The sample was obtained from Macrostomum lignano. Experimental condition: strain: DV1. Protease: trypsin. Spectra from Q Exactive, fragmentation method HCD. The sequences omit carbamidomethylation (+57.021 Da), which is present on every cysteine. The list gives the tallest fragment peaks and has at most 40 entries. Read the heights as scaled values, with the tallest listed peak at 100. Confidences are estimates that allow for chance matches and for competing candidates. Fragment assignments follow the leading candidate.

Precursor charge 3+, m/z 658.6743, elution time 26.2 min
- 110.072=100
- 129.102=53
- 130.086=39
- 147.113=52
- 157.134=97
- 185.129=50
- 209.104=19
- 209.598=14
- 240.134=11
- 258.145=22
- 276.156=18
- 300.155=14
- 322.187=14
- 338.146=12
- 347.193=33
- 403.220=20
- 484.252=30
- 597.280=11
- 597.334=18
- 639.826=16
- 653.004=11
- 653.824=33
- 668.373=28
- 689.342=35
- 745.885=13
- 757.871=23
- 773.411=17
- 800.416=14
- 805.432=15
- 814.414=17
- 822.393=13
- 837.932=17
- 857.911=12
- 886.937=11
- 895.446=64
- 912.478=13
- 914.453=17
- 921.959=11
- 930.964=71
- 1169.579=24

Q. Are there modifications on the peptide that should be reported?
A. No.

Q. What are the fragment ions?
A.
147.113 → y1 +K
276.156 → y2 +E
347.193 → y3 +A
484.252 → y4 +H
597.334 → y5 +L
668.373 → y6 +A
805.432 → y7 +H
403.220 → y7²⁺
773.411 → y13²⁺
837.932 → y14²⁺ +E
895.446 → y15²⁺ +D
930.964 → y16²⁺ +A
185.129 → b2 +LA
300.155 → b3 +D
912.478 → b8
1169.579 → b10 +QE
653.824 → b11²⁺ +H
689.342 → b12²⁺ +A
745.885 → b13²⁺ +L
814.414 → b14²⁺ +H
914.453 → b16²⁺ +AE
129.102 → y1-H2O
130.086 → y1-NH3
258.145 → y2-H2O
886.937 → y15-NH3²⁺
921.959 → y16-H2O²⁺
157.134 → a2
653.004 → parent-NH3³⁺
209.104 → internal HA
322.187 → internal HAL
338.146 → internal EHA
110.072 → imm(H)

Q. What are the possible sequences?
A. LADEVRVEQEHALHAEK (0.99)

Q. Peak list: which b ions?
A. b2, b3, b8, b10, b11, b12, b13, b14 and b16.